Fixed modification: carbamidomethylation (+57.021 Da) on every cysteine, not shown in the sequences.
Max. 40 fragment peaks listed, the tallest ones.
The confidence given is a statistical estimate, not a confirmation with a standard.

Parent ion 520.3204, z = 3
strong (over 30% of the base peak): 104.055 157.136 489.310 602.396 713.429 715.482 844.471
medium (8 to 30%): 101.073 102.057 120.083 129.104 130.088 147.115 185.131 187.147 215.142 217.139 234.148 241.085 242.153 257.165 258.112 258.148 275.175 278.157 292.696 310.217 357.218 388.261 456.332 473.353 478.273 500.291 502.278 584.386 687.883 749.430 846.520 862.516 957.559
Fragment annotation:
  147.12 y1
  275.18 y2
  388.26 y3
  489.31 y4
  602.40 y5
  715.48 y6
  846.52 y7
  584.39 b5
  292.70 b5^2
  713.43 b6
  357.22 b6^2
  844.47 b7
  957.56 b8
  129.10 y1-H2O
  130.09 y1-NH3
  257.17 y2-H2O
  258.15 y2-NH3
  187.15 int(LT-CO)
  215.14 int(LT)
  242.15 int(IQ)
  258.11 int(QE)
  101.07 imm(Q)
  102.06 imm(E)
  104.06 imm(M)
Candidates, best first:
- KLTIQEMILTLQK (almost certain)
Precursor mass error: +14.7 ppm; Bonds covered: 8 of 12; Source protein: Glycine--tRNA ligase alpha subunit (glyQ, A0AAW8R830); Residues: 4-16; Protein's organism: Carnobacterium divergens

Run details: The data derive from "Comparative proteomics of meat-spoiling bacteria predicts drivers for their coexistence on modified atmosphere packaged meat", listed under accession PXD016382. Digestion: trypsin. For these measurements the instrument was Q Exactive HF-X and fragmentation was done by HCD.